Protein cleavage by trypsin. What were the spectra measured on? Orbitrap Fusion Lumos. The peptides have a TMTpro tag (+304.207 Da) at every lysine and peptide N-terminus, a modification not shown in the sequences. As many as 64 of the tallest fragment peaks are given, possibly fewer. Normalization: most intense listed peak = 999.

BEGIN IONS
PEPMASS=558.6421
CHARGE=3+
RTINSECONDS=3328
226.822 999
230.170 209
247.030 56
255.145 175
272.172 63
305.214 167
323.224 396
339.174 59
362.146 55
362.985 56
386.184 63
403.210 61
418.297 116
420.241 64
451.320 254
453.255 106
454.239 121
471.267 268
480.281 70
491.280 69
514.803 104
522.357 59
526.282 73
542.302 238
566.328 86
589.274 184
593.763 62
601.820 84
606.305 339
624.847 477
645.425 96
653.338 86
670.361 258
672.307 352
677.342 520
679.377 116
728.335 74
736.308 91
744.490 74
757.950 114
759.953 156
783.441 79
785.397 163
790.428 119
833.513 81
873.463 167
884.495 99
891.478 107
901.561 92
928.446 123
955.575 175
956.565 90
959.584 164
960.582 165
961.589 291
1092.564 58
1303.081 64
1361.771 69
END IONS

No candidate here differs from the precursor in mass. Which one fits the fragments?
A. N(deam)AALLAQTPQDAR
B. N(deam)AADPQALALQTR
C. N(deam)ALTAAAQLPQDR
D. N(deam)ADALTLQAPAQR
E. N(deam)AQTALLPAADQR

D, which is N(deam)ADALTLQAPAQR. For the b and y ions, the match counts are 2 for A, 3 for B, 2 for C, 11 for D and 2 for E.

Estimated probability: 0.99
Fragment ions: [(305.21, "tag ion"), (420.24, "b1"), (453.26, "y4-H2O"), (454.24, "y4-NH3"), (471.27, "y4"), (491.28, "b2"), (542.30, "y5"), (589.27, "b3-NH3"), (606.31, "b3"), (653.34, "y6-NH3"), (670.36, "y6"), (677.34, "b4"), (783.44, "y7"), (790.43, "b5"), (873.46, "b6-H2O"), (884.50, "y8"), (891.48, "b6")]